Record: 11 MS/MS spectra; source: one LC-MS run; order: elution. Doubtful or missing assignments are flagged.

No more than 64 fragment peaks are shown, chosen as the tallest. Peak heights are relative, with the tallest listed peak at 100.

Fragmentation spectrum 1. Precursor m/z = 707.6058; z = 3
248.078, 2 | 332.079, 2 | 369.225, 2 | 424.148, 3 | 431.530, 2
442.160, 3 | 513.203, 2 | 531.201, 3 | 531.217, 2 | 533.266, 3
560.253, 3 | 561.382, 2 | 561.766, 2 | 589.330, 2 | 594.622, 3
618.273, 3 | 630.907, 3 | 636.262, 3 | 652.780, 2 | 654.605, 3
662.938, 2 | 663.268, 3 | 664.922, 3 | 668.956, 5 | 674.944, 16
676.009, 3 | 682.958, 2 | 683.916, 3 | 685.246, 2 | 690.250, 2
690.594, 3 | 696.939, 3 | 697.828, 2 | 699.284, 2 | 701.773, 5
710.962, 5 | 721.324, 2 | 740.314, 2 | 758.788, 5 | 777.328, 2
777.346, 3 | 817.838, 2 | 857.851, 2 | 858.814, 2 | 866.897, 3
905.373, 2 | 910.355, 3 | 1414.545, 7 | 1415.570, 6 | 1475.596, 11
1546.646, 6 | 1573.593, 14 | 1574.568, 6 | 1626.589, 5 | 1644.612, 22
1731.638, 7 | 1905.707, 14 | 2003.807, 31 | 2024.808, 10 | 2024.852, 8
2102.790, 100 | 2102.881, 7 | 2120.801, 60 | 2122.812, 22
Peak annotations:
533.266  y5
777.346  y7 +ED
560.253  y10^2 +GER
758.788  y13^2 +DS[Phospho]D
1573.593  y14 +G
1644.612  y15 +A
1731.638  y16 +S
1905.707  y18 +SS
664.922  y19^3 +S
1475.596  y14-H3PO4
1546.646  y15-H3PO4
1626.589  y15-H2O
531.201  b6-NH3
674.944  precursor-H3PO4^3
2120.801  precursor
Call: QSSSSAGDS[Phospho]DGEREDSAAER [probable]

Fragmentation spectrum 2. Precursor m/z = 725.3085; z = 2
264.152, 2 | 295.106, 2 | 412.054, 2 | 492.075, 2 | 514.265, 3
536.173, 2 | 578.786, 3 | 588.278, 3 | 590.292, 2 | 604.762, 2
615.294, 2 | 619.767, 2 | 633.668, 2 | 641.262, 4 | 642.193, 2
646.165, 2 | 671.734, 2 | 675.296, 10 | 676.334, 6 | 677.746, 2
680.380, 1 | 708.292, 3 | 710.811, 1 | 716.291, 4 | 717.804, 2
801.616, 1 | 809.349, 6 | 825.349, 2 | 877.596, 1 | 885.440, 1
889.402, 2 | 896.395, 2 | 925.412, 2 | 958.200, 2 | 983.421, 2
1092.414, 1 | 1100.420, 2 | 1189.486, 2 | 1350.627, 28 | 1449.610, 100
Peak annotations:
809.349  y7
896.395  y8 +S
983.421  y9 +S
641.262  b6
825.349  b8 +PS
885.440  y9-H3PO4
1189.486  y11-H2O
676.334  precursor-H3PO4^2
716.291  precursor-H2O^2
1449.610  precursor
Call: NQSHSSPSVS[Phospho]PSR [favoured]; or NQSHSSPSVSPS[Phospho]R [outside chance]
Too few site-determining ions to place the modification firmly.

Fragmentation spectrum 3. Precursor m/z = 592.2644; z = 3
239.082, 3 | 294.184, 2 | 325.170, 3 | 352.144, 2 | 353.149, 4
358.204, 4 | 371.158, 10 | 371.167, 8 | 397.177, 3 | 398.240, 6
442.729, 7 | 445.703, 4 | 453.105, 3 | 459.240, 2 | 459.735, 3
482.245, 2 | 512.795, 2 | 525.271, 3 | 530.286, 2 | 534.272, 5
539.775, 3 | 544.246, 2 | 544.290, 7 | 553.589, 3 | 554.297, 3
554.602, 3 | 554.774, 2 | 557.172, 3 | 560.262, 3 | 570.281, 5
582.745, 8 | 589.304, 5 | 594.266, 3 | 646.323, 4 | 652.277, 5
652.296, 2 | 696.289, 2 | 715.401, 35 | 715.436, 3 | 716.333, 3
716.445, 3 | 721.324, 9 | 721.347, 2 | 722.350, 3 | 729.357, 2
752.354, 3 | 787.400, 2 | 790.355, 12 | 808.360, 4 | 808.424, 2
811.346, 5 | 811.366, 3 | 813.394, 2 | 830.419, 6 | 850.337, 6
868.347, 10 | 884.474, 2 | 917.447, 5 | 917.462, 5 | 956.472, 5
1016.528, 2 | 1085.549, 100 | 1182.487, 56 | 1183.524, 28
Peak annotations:
398.240  y4
652.277  y6 +SS[Phospho]
868.347  y8 +ES
1182.487  y12
721.324  b8
808.360  b9 +S
554.297  y6-H3PO4
850.337  y8-H2O
956.472  y10-H3PO4
582.745  y12-H2O^2
790.355  b9-H2O
Call: AHSPAEGASVESSS[Phospho]PGPK [favoured]; or AHSPAEGASVESS[Phospho]SPGPK [outside chance]
Too few site-determining ions to place the modification firmly.

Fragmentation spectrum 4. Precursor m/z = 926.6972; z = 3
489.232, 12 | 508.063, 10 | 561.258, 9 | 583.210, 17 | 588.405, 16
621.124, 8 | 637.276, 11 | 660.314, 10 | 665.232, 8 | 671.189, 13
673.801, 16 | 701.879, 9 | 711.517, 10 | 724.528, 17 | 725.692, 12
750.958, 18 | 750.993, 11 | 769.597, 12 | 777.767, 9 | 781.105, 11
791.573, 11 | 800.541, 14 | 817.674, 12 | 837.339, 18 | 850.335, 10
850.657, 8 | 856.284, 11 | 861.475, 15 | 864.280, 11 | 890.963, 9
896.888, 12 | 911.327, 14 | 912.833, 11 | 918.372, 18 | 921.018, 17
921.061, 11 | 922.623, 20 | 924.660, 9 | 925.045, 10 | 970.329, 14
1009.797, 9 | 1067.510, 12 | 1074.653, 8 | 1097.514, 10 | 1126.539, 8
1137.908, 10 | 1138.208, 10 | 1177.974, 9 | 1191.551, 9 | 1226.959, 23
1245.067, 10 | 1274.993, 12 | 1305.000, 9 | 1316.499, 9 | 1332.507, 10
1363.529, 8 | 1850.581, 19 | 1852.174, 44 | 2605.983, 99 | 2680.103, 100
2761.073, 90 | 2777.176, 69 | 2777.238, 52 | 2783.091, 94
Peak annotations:
856.284  y15^2
912.833  y16^2 +I
1274.993  y23^2
2605.983  y24 +G
1067.510  b11
1316.499  b25^2
921.018  precursor-NH3^3
Call: ATGPPSQNSNIGTGRGS[Phospho]EGDC[Carbamidomethyl]S[Phospho]PEDK [uncertain]; or ATGPPSQNSNIGT[Phospho]GRGS[Phospho]EGDC[Carbamidomethyl]SPEDK [outside chance]; or ATGPPSQNSNIGT[Phospho]GRGSEGDC[Carbamidomethyl]S[Phospho]PEDK [outside chance]
Too few site-determining ions to place the modification firmly.

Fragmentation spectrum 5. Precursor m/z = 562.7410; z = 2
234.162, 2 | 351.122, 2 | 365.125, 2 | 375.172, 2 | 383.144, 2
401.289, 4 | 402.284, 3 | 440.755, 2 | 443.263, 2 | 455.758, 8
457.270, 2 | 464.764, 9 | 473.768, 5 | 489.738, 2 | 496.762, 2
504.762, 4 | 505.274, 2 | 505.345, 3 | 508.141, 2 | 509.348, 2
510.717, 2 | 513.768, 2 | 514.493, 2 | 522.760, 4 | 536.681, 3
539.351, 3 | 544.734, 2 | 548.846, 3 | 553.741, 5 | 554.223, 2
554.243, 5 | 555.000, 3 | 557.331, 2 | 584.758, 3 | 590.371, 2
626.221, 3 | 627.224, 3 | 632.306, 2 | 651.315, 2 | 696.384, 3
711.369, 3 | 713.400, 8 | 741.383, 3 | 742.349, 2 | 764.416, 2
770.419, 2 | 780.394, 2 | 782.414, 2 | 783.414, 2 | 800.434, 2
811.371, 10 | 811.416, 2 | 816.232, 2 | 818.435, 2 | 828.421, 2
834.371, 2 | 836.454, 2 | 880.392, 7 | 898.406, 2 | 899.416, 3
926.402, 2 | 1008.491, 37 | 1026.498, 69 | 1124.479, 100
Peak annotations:
401.289  y3 +LLR
742.349  y6 +SSS[Phospho]
557.331  y5-H3PO4
811.371  y7-H3PO4
898.406  y8-H3PO4
365.125  b3-H2O
626.221  b6-H3PO4
553.741  precursor-H2O^2
554.223  precursor-NH3^2
1124.479  precursor
554.243  precursor-H2O^2 M+1
Call: KSS[Phospho]SSS[Phospho]LLR [outside chance]; or KS[Phospho]SSSS[Phospho]LLR [outside chance]; or KSS[Phospho]SS[Phospho]SLLR [outside chance]; or KS[Phospho]SSS[Phospho]SLLR [outside chance]
Too few site-determining ions to place the modification firmly.

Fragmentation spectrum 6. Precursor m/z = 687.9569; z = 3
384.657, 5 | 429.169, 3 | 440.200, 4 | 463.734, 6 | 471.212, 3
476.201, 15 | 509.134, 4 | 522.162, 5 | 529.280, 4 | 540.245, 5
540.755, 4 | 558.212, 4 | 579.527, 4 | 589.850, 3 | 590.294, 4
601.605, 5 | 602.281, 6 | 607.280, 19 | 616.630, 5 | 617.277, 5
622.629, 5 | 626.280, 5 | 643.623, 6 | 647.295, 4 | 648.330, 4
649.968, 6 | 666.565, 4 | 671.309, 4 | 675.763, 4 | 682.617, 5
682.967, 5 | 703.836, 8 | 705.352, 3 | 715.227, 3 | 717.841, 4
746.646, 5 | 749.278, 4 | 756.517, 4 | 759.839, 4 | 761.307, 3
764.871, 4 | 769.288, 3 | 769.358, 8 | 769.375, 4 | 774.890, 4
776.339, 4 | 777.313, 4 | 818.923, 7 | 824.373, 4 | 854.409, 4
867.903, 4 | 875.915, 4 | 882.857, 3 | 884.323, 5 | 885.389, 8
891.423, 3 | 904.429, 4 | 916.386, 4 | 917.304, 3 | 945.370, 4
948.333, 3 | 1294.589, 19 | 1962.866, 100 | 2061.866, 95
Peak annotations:
529.280  y4
476.201  y8^2
540.245  y9^2 +K
647.295  y11^2 +DV
703.836  y12^2 +L
875.915  y15^2 +SQE
769.288  b7
759.839  y13-NH3^2
429.169  b5-H3PO4
509.134  b5-H2O
558.212  b6-H3PO4
671.309  b7-H3PO4
885.389  b9-H3PO4
2061.866  precursor
Call: S[Phospho]GSSQELDVKPSAS[Phospho]PQER [uncertain]; or SGS[Phospho]SQELDVKPSAS[Phospho]PQER [outside chance]; or SGSS[Phospho]QELDVKPSAS[Phospho]PQER [outside chance]
Too few site-determining ions to place the modification firmly.

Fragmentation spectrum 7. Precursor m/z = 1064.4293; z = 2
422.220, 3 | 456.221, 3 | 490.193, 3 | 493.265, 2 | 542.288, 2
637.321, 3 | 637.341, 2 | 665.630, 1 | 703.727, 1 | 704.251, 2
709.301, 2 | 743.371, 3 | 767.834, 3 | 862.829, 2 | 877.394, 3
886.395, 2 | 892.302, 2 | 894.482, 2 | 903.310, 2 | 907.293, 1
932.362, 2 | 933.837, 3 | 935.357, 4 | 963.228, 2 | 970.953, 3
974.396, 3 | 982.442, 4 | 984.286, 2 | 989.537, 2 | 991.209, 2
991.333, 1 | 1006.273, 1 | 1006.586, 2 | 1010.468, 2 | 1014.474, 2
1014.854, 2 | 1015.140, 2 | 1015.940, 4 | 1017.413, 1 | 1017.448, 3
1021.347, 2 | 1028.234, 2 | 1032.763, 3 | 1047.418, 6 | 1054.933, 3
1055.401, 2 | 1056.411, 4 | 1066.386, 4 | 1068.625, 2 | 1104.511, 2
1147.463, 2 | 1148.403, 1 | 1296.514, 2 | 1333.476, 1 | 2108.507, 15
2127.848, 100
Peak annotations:
422.220  y4
493.265  y5 +A
637.321  y7 +GS
709.301  b7
991.333  b9 +S[Phospho]D
877.394  y9-NH3
Call: FSGISGC[Carbamidomethyl]S[Phospho]DGVSQEGSASSTK [uncertain]; or FSGISGC[Carbamidomethyl]SDGVS[Phospho]QEGSASSTK [outside chance]
Too few site-determining ions to place the modification firmly.

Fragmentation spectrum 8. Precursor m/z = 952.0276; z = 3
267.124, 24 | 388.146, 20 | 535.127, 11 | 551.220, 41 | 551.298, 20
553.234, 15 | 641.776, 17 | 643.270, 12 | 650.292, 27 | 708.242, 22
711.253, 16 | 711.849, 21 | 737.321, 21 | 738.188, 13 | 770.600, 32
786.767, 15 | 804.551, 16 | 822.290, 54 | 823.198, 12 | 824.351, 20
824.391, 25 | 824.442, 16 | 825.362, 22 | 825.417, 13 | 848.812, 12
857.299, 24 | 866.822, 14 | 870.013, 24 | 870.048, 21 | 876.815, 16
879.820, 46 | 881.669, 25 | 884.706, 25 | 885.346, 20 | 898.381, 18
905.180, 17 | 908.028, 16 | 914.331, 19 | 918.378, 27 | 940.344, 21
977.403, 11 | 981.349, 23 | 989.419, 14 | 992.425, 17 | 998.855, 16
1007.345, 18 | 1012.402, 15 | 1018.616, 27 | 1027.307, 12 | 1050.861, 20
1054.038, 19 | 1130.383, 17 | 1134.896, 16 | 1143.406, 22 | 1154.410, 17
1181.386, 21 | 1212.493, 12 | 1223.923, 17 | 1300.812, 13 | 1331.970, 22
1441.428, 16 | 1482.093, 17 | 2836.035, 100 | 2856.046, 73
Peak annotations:
551.220  y4
650.292  y5 +V
737.321  y6 +S
824.351  y7 +S
641.776  y12^2
786.767  b12^2
822.290  b13^2 +A
992.425  y9-H2O
848.812  y16-H2O^2
1007.345  b17-NH3^2
1050.861  b18-NH3^2
1143.406  b20-H2O^2
1223.923  b21-NH3^2
1331.970  b23-NH3^2
388.146  int DANS
Call: RYEPYGMY[Phospho]SDDDANSDASSVC[Carbamidomethyl]SER [uncertain]; or RYEPYGMYS[Phospho]DDDANSDASSVC[Carbamidomethyl]SER [outside chance]; or RYEPY[Phospho]GMYSDDDANSDASSVC[Carbamidomethyl]SER [outside chance]; or RY[Phospho]EPYGMYSDDDANSDASSVC[Carbamidomethyl]SER [outside chance]
Too few site-determining ions to place the modification firmly.

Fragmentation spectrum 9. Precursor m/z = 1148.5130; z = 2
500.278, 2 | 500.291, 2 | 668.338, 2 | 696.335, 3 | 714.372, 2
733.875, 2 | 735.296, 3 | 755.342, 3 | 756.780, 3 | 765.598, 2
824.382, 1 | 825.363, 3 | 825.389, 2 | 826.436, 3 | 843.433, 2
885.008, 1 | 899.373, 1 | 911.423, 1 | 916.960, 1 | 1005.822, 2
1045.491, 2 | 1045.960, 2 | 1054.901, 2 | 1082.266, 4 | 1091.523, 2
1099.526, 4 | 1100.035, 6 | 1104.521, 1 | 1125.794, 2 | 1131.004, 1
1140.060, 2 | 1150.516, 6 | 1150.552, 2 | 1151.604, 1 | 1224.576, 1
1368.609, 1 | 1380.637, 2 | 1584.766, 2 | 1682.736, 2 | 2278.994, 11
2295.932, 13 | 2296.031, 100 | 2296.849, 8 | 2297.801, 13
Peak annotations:
500.278  y4
899.373  y7 +TMS[Phospho]
1368.609  y12
1682.736  y15 +VQS
1584.766  y15-H3PO4
696.335  b6-NH3
824.382  b7-NH3
911.423  b8-NH3
1380.637  b13-NH3
1099.526  precursor-H3PO4^2
2296.031  precursor
1100.035  precursor-H3PO4^2 M+1
Call: QQTQQVQSPVDSATMS[Phospho]PVER [uncertain]; or QQTQQVQSPVDSAT[Phospho]MSPVER [outside chance]
Too few site-determining ions to place the modification firmly.

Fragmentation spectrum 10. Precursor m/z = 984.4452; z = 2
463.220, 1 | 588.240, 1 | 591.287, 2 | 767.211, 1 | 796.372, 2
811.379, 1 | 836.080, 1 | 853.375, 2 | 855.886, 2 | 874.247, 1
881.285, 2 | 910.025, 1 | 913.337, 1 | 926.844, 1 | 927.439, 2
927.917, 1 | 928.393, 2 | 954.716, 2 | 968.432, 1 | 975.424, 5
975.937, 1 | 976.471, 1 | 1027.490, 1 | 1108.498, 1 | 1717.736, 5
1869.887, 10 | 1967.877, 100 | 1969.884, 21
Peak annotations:
1717.736  y15
927.917  y16^2 +H
591.287  y5-H2O
975.424  precursor-H2O^2
975.937  precursor-NH3^2
1967.877  precursor
Call: LHSSNPNLS[Phospho]TLDFGEEK [outside chance]; or LHSSNPNLST[Phospho]LDFGEEK [outside chance]; or LHSS[Phospho]NPNLSTLDFGEEK [outside chance]; or LHS[Phospho]SNPNLSTLDFGEEK [outside chance]
Too few site-determining ions to place the modification firmly.

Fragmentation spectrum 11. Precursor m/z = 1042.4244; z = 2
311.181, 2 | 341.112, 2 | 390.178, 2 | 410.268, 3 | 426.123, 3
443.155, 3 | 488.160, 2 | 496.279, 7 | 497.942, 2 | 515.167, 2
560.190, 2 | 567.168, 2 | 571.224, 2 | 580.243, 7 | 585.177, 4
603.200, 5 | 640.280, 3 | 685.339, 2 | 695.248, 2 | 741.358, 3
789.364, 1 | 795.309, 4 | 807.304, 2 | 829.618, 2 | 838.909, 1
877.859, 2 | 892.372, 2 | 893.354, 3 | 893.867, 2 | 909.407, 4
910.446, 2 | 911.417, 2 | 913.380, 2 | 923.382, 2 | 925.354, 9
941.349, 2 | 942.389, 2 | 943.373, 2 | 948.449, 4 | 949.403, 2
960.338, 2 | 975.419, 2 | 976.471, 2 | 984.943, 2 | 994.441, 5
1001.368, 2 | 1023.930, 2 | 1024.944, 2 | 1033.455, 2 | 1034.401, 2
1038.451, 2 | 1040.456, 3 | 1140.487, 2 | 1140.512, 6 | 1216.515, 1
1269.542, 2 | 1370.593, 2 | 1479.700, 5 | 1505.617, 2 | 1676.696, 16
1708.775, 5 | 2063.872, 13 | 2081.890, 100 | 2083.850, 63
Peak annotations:
580.243  y5
948.449  y9
1216.515  y11 +ST[Phospho]
1676.696  y15
1269.542  y12-H2O
2083.850  precursor
Call: EMFPYEAST[Phospho]PTGISASC[Carbamidomethyl]R [outside chance]; or EMFPYEAS[Phospho]TPTGISASC[Carbamidomethyl]R [outside chance]
Too few site-determining ions to place the modification firmly.

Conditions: Biological source: Homo sapiens. Conditions of this sample: strain: HEK293T; material: cell lysate; extract: TiO2 phosphopeptide enrichment. Digest: trypsin.